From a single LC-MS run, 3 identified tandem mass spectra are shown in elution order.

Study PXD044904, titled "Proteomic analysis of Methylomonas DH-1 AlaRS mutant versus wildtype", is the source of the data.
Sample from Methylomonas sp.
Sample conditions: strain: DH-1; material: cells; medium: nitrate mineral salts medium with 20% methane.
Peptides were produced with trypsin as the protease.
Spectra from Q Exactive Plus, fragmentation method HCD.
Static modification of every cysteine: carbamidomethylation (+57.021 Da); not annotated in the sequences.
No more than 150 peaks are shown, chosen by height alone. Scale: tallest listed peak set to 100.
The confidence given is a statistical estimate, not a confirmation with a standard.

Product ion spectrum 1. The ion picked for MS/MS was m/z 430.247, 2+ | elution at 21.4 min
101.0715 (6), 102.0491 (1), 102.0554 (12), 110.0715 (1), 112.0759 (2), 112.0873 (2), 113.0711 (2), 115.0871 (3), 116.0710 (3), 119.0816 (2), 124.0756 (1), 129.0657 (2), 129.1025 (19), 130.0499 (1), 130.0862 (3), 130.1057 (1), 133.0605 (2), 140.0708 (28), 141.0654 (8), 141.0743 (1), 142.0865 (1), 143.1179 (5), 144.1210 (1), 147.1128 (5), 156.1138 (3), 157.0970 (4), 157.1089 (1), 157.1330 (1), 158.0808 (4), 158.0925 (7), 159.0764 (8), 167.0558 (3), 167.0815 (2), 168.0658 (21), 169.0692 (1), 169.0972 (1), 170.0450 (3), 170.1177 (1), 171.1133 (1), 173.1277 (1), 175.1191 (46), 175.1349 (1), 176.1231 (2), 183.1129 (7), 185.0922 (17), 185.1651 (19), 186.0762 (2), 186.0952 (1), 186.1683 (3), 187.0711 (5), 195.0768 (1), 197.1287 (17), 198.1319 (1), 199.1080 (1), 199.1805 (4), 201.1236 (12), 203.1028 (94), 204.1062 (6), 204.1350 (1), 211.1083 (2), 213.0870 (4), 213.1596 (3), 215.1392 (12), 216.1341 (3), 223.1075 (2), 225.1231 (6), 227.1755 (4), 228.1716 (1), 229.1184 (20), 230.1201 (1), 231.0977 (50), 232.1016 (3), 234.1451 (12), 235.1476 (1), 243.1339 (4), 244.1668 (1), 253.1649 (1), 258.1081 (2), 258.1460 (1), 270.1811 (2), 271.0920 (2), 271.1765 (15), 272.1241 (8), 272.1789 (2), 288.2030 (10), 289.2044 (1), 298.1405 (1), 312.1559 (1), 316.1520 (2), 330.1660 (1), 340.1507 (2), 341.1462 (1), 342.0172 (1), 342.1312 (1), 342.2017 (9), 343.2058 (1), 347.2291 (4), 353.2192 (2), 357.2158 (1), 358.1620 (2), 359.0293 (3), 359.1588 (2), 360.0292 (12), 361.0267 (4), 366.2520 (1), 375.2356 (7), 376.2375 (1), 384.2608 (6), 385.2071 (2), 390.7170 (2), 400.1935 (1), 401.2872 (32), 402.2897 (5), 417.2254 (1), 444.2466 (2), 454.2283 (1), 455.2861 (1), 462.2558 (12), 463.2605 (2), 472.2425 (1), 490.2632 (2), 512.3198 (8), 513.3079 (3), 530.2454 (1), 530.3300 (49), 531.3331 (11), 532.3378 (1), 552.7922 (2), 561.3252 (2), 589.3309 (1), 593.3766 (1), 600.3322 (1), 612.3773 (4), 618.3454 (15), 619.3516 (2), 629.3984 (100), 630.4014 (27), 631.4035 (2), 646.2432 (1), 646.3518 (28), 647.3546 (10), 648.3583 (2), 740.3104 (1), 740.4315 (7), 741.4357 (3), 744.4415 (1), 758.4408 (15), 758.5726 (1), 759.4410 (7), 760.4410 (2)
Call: TEVELLR [99%]
PTMs: none
Measured neutral mass: 858.479 Da
Annotation: y5 (629.40), a2 (203.10), b2 (231.10), y4 (530.33), y1 (175.12), y3 (401.29), y5 iso1 (630.40), int(EV) (229.12), y2-NH3 (271.18), y6 (758.44), imm. E (102.06), int(EL-CO) (215.14), int(EV-CO) (201.12), y4 iso1 (531.33), y2 (288.20), int(VEL) (342.20), y4-H2O (512.32), y6-H2O (740.43), y1-NH3 (158.09), y3-NH3 (384.26), a2 iso1 (204.11), int(EL-H2O) (225.12), y3 iso1 (402.29), int(LL) (227.18), int(EL) (243.13), b2-H2O (213.09), int(LL-CO) (199.18), y5-NH3 (612.38), b2 iso1 (232.10), y4-NH3 (513.31), y6-H2O iso1 (741.44), imm. R-NH3 (112.09), y5 iso2 (631.40), y1 iso1 (176.12), int(EV-H2O) (211.11), int(EVE-H2O) (340.15), int(EVE) (358.16), y2-NH3 iso1 (272.18), b3-H2O (312.16), int(EV) iso1 (230.12), y4 iso2 (532.34), y1-H2O (157.11), int(VEL) iso1 (343.21), b3 (330.17), y2 iso1 (289.20), int(VELL) (455.29)
Likely co-fragmented peptide: VIGVDSIR, 2+, precursor 429.76. Ions: b2 (213.16), b3 (270.18), y3 (375.24), y4 (490.26), y5 (589.33), y6 (646.35), y7 (759.44)

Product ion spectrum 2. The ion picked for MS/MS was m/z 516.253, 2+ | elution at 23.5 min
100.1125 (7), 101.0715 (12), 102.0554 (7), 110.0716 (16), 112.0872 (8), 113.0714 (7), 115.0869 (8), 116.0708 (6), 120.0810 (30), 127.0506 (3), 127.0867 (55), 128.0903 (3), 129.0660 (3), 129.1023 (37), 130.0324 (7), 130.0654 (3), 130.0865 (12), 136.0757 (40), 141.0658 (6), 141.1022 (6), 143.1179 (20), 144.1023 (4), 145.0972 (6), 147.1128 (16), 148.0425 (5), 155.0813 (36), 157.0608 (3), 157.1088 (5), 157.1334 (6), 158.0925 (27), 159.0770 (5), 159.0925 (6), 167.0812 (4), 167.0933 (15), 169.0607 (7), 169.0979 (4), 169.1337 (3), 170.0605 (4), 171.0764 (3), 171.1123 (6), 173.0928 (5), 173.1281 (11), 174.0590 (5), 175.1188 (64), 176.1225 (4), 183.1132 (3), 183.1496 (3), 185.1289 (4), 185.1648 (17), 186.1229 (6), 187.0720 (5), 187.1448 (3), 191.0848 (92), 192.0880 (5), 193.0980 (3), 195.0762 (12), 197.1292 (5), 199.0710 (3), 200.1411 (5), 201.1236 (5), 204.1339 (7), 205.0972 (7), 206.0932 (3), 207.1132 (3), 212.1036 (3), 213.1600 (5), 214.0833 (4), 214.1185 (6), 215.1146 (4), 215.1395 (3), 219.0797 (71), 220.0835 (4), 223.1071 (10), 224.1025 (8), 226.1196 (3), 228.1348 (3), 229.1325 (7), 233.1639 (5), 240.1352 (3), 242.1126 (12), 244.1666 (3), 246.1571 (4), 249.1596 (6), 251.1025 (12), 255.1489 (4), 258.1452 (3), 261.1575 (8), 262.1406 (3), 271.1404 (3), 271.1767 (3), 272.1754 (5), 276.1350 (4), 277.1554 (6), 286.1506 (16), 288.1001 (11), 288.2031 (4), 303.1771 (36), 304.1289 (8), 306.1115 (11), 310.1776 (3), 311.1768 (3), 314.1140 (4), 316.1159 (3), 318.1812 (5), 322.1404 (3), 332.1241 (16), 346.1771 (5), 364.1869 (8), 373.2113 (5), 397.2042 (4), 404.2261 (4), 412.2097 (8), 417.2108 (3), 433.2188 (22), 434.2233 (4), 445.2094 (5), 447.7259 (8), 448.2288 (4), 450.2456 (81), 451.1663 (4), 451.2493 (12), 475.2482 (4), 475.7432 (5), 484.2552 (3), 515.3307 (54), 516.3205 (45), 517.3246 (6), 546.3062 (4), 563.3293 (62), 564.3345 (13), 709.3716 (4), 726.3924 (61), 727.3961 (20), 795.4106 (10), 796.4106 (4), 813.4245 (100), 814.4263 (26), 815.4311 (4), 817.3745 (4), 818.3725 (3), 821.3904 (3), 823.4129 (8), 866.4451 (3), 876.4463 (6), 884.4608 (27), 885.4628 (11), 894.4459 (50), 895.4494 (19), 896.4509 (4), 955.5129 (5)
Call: M(+15.99)ASYLFGAR [99%]
PTMs: oxidation on M1
Measured neutral mass: 1030.491 Da
Annotation: y7 (813.42), a2 (191.08), y4 (450.25), b2 (219.08), y1 (175.12), y5 (563.33), y6 (726.39), imm. Y (136.08), y3 (303.18), b2-CH4SO (155.08), imm. F (120.08), y1-NH3 (158.09), y8 (884.46), y7 iso1 (814.43), y4-NH3 (433.22), y6 iso1 (727.40), y3-NH3 (286.15), y5 iso1 (564.33), b3-CH4SO (242.11), y4 iso1 (451.25), int(SY) (251.10), int(GA-CO) (101.07), b3-H2O (288.10), b3 (306.11), y8 iso1 (885.46), int(SY-CO) (223.11), y7-H2O (795.41), int(SYL) (364.19), imm. R-NH3 (112.09), int(ASY-H2O) (304.13), int(LF) (261.16), int(FG) (205.10), y2-NH3 (229.13), int(YL) (277.16), int(YL-CO) (249.16), int(AS-H2O) (141.07), int(LF-CO) (233.16), int(LFG) (318.18), a2 iso1 (192.09), int(AS) (159.08), y1-H2O (157.11), int(SYL-H2O) (346.18), y2 (246.16), y7-H2O iso1 (796.41), y5-NH3 (546.31), int(FGA) (276.14), b4-H2O (451.17), b2 iso1 (220.08), y4-NH3 iso1 (434.22), y1 iso1 (176.12), y6-NH3 (709.37), y7 iso2 (815.43), parent-CH4SO²⁺ (484.26), int(ASY) (322.14), int(GA) (129.07), y8-H2O (866.45)

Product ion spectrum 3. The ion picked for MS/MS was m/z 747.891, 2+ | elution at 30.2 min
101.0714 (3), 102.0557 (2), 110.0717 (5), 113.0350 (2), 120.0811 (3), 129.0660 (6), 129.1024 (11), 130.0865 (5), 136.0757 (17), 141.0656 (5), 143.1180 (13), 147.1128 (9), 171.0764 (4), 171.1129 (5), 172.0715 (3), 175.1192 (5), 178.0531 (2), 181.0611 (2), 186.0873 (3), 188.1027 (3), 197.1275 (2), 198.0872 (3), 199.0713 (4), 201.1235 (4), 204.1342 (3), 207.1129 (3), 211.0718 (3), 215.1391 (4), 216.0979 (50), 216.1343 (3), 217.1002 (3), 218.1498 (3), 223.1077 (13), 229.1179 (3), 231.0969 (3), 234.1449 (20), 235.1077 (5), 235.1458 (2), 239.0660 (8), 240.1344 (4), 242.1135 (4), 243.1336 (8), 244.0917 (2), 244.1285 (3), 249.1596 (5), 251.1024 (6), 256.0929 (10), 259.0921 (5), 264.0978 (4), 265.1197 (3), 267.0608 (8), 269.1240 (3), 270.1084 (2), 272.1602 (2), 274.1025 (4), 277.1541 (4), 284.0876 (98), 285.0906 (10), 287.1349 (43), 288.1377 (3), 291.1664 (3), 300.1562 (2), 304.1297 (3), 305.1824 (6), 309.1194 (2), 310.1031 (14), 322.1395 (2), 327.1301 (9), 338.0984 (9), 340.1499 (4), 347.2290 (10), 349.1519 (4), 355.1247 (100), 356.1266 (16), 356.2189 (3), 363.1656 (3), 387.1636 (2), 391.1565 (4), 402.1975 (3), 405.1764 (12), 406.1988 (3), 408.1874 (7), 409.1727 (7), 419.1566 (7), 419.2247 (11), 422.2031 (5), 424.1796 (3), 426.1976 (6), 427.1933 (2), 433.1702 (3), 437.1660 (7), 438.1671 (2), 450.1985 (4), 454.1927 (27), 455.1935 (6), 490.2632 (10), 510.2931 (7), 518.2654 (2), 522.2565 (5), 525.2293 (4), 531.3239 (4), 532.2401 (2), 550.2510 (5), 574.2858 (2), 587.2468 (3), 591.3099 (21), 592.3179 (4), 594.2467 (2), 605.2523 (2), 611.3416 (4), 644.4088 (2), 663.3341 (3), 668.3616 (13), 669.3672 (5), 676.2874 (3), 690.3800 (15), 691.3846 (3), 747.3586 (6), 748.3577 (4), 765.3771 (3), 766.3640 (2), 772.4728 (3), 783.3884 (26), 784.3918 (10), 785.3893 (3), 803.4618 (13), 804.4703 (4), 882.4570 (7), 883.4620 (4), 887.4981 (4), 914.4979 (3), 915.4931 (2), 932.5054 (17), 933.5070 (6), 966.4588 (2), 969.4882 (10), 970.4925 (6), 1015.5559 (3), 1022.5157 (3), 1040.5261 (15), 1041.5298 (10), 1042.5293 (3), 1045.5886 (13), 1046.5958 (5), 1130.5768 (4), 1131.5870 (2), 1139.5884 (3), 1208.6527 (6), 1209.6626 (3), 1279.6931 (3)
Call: TNAYLELVTANSAK [99%]
PTMs: none
Measured neutral mass: 1493.767 Da
Annotation: b2 (216.10), b3 (287.13), y6 (591.31), imm. Y (136.08), y9 (932.51), y7 (690.38), y10 (1045.59), y8 (803.46), y1-H2O (129.10), y4 (419.22), y5 (490.26), y1 (147.11), y3 (305.18), y11 (1208.65), y9 iso1 (933.51), y10 iso1 (1046.60), a4 (422.20), y1-NH3 (130.09), b4 (450.20), y2-NH3 (201.12), int(NAY) (349.15), y8 iso1 (804.47), y6 iso1 (592.32), b2-NH3 (199.07), int(LEL) (356.22), y12 (1279.69), int(YLE) (406.20), b3-H2O (269.12), y7 iso1 (691.38), y9-H2O (914.50), b2 iso1 (217.10), y11 iso1 (1209.66), y2 (218.15), b3 iso1 (288.14), a2 (188.10), b2-H2O (198.09), y4-NH3 (402.20), b4-NH3 (433.17), b3-NH3 (270.11), y6-NH3 (574.29), imm. E (102.06), int(VTA) (272.16), y9-H2O iso1 (915.49)